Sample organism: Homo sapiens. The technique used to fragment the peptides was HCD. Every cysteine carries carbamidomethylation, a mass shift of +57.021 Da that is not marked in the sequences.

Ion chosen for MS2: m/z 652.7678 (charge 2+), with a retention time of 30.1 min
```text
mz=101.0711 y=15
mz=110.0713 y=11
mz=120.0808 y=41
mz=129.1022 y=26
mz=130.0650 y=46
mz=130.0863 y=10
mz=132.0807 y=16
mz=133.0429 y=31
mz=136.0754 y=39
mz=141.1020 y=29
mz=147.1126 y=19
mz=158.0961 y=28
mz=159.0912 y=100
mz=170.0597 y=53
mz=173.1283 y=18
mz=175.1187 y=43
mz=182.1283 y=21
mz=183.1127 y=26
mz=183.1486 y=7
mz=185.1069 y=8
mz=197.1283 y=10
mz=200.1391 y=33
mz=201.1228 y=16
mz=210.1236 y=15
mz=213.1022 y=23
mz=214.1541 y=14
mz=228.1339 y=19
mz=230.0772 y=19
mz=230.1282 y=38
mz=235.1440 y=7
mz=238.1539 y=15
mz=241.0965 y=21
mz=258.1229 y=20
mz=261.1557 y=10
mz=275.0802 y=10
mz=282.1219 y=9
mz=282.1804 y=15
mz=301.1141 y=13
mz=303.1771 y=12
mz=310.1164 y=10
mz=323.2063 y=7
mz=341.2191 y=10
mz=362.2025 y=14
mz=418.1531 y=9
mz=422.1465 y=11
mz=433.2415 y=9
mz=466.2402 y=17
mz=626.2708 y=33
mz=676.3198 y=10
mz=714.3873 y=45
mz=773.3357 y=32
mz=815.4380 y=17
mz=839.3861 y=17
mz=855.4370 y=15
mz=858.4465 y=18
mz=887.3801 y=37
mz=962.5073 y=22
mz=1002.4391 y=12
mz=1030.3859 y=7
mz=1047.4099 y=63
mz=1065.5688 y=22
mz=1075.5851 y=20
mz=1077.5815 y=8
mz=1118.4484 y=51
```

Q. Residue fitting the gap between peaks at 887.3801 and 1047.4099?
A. With a residue mass of 160.0306, cysteine (C) with carbamidomethylation matches the gap of 160.0298.

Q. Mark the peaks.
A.
175.1187,y1+
303.1771,y2+
466.2402,y3+
626.2708,y4+
773.3357,y5+
887.3801,y6+
1047.4099,y7+
1118.4484,y8+
258.1229,b2+
418.1531,b3+
1030.3859,y7-NH3+
230.1282,a2+
422.1465,internal CNF
101.0711,Imm-Q
120.0808,Imm-F
133.0429,Imm-C(cam)
136.0754,Imm-Y
159.0912,Imm-W

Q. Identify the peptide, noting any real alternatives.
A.
* WACNFCYQR	99%

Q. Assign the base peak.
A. You are looking at Imm-W at m/z 159.0912, which corresponds to the immonium ion of tryptophan.

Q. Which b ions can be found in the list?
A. b2 and b3.

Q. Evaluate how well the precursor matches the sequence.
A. -1.2 ppm, based on a calculated m/z of 652.7686.